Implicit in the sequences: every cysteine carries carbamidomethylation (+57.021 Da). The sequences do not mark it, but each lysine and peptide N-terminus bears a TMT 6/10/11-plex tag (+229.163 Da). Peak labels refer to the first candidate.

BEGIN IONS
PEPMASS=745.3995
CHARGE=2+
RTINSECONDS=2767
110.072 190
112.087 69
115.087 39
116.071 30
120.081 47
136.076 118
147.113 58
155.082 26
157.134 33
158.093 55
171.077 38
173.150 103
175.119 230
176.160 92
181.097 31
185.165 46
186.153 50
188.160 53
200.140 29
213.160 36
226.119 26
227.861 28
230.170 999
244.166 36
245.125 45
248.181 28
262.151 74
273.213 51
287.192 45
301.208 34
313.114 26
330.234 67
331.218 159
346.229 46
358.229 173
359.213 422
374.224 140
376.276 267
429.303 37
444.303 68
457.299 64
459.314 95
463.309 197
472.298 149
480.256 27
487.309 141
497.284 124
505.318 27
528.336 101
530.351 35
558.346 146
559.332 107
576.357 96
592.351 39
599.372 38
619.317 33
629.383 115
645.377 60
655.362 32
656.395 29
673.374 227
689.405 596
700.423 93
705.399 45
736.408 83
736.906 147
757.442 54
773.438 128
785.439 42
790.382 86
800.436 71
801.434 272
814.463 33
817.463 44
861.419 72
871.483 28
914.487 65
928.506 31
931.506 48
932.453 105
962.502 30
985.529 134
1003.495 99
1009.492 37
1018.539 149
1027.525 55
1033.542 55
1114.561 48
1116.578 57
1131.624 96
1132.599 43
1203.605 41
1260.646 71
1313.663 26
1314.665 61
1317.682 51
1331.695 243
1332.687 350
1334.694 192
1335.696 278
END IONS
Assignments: {"y1 +R": 175.12, "y2 +S": 262.15, "y7": 619.32, "y10 +GGG": 790.38, "y11 +A": 861.42, "y12 +A": 932.45, "y13 +A": 1003.50, "y14 +L": 1116.58, "y15 +S": 1203.61, "b1 +G": 287.19, "b2 +S": 374.22, "b3 +L": 487.31, "b4 +A": 558.35, "b5 +A": 629.38, "b6 +A": 700.42, "b7 +G": 757.44, "b8 +G": 814.46, "b9 +G": 871.48, "b10 +G": 928.51, "b11 +G": 985.53, "y1-NH3": 158.09, "y2-NH3": 245.13, "a2": 346.23, "a3": 459.31, "a4": 530.35, "imm R-NH3": 112.09, "tag ion": 230.17}
Hits:
1. GSLAAAGGGGGVGSSR - 99%
Mods: only the fixed ones
Share of listed intensity explained: 30%
Protein match: Ubiquitin carboxyl-terminal hydrolase 16/45 (Usp16-45, Q9W4C3)
Protein positions: 225-240
Taxon: Drosophila melanogaster

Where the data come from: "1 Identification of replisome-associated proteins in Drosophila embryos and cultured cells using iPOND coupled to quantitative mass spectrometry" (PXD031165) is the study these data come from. Organism of origin: Drosophila melanogaster. The sample: extract: iPOND streptavidin pull-down of EdU-labelled nascent chromatin; multiplexed conditions: EdU pulse and thymidine chase replicates. Digestion: trypsin. Note that fragmentation was by HCD.